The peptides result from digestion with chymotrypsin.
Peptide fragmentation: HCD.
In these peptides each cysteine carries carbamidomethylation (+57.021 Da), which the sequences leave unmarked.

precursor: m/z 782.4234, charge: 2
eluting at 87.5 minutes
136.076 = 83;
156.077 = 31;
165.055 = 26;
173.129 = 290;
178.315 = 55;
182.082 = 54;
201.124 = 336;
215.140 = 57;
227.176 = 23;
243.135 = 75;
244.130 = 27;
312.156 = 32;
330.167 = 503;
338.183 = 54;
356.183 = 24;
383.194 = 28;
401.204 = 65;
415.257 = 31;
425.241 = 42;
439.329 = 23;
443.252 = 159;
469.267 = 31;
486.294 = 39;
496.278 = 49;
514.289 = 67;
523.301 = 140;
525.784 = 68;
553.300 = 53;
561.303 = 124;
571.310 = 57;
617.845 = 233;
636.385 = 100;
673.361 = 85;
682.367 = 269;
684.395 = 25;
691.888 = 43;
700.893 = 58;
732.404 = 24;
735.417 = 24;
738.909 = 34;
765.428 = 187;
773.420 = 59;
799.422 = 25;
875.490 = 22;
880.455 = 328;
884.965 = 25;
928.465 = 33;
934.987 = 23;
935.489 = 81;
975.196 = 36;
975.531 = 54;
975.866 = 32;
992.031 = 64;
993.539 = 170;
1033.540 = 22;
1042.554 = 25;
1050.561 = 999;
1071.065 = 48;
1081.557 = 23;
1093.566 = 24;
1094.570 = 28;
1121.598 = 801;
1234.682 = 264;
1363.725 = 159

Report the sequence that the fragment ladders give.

The neutral mass calculated from the precursor m/z 782.4234 and charge 2+ is 1562.832 Da.

y ladder (C-terminus first), start = water + proton (19.018):
y1 182.082: +163.064 = Y
y2 338.183: +156.101 = R
y4 523.301: +185.118 = a gap that could be G + K
y5 636.385: +113.084 = L/I
y6 765.428: +129.043 = E
y7 880.455: +115.027 = D
y8 993.539: +113.084 = L/I
y9 1050.561: +57.022 = G
y10 1121.598: +71.037 = A
y11 1234.682: +113.084 = L/I
y12 1363.725: +129.043 = E
The whole peptide (MH+) lies 200.11 above the last y ion, matching a gap that could be L/I + S, or T + V

b ions, from the N-terminus, starting at a proton (1.007):
b2 201.124: +200.117 = a gap that could be L/I + S, or T + V
b3 330.167: +129.043 = E
b4 443.252: +113.085 = L/I
b5 514.289: +71.037 = A
b6 571.310: +57.021 = G
b7 684.395: +113.085 = L/I
b8 799.422: +115.027 = D
b9 928.465: +129.043 = E

What the steps support is (200.117 Da)ELAGLDEL(185.118 Da)RY; they leave the rest open. Mass does not tell L from I, so L stands for either.

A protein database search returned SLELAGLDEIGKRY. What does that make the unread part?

The gap of 200.117 is SL, calculated 200.116.
The gap of 185.118 is GK, calculated 185.116.
The peptide's calculated mass is 1562.830 Da.

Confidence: firm
Explained peaks:
136.08 → immonium Y
173.13 → a2
182.08 → y1
201.12 → b2
215.14 → internal LE-CO
243.14 → internal LE
312.16 → b3-H2O
330.17 → b3
338.18 → y2
415.26 → a4
425.24 → b4-H2O
443.25 → b4
486.29 → a5
496.28 → b5-H2O
514.29 → b5
523.30 → y4
525.78 → y9++
553.30 → b6-H2O
561.30 → y10++
571.31 → b6
617.85 → y11++
636.39 → y5
673.36 → y12-H2O++
682.37 → y12++
684.40 → b7
691.89 → b13++
738.91 → y13++
765.43 → y6
773.42 → precursor-H2O++
799.42 → b8
880.46 → y7
928.47 → b9
975.53 → y8-H2O
993.54 → y8
1033.54 → y9-NH3
1050.56 → y9
1121.60 → y10
1234.68 → y11
1363.73 → y12